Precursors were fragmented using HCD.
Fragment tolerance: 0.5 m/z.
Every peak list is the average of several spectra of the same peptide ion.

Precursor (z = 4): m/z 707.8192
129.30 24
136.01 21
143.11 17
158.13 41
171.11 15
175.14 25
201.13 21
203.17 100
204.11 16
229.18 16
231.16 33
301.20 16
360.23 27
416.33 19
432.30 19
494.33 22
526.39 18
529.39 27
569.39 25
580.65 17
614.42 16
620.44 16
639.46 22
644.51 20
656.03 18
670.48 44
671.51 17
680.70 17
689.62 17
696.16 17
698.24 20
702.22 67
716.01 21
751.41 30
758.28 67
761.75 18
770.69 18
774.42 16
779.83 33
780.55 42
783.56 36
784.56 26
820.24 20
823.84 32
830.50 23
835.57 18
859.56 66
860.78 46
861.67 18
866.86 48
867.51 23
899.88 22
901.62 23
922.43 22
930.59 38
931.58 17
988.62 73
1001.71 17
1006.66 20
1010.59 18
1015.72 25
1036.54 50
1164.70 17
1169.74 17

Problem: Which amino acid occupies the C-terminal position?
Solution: R = arginine.

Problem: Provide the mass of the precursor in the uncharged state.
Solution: Computed: 2827.248 Da. Method: (m/z − 1.00728) × 4.

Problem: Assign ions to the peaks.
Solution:
175.14 y1 +R
432.30 y4 +TVG
569.39 y5 +H
670.48 y6 +T
783.56 y7 +L
930.59 y8 +F
680.70 y12^2
716.01 y13^2 +A
820.24 y15^2 +AH
1010.59 y18^2 +EHD
751.41 y20^3 +C(cam)A
1169.74 y21^2 +S
823.84 y22^3 +M
231.16 b2 +MV
360.23 b3 +E
835.57 b15^2
158.13 y1-NH3
1001.71 y18-H2O^2
203.17 a2
866.86 y23^3 or b23^3
671.51 y6 isotope
931.58 y8 isotope

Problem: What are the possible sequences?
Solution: MVEMSC(cam)AEHDAHAAETQFLTHTVGR 0.99

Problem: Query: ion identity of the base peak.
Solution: The identity of the m/z 203.17 peak is a2: the first 2 residues (MV), charge 1+, minus CO.

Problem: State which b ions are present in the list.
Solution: b2, b3 and b15.

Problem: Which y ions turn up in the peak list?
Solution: y1, y4, y5, y6, y7, y8, y12, y13, y15, y18, y20, y21 and y22.

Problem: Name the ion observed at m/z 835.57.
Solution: m/z 835.57 is identified as b15^2, representing the first 15 residues (MVEMSCAEHDAHAAE), charge 2+.